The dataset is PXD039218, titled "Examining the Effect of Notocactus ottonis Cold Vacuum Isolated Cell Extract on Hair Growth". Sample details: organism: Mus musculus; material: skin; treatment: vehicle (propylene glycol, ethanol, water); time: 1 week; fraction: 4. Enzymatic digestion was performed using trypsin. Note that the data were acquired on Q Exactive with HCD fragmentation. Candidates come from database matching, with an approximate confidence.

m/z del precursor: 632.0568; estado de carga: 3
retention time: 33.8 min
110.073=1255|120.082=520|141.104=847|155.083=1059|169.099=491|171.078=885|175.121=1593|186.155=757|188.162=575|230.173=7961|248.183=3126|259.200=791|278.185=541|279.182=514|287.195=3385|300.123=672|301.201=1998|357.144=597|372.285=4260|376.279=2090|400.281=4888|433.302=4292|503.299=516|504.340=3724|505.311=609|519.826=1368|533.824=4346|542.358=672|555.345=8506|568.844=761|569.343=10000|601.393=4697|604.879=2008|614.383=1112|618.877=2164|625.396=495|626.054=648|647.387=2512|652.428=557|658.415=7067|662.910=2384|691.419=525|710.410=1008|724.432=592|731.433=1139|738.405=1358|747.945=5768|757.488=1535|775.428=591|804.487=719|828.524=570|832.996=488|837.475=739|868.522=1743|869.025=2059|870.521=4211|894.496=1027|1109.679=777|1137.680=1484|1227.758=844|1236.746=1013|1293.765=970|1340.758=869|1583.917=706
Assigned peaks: 376.28 is y1+ +K(tmt); 433.30 is y2+ +G; 504.34 is y3+ +A; 601.39 is y4+ +P; 301.20 is y4++; 658.42 is y5+ +G; 618.88 is b8++; 647.39 is b9++ +G; 731.43 is b11++ +PA; 625.40 is y9-NH3++; 626.05 is precursor-H2O+++; 120.08 is imm F; 230.17 is whole tag
Best hit: (tmt)-FPGPK(tmt)GPPGPAGK(tmt)
Confidence: 25%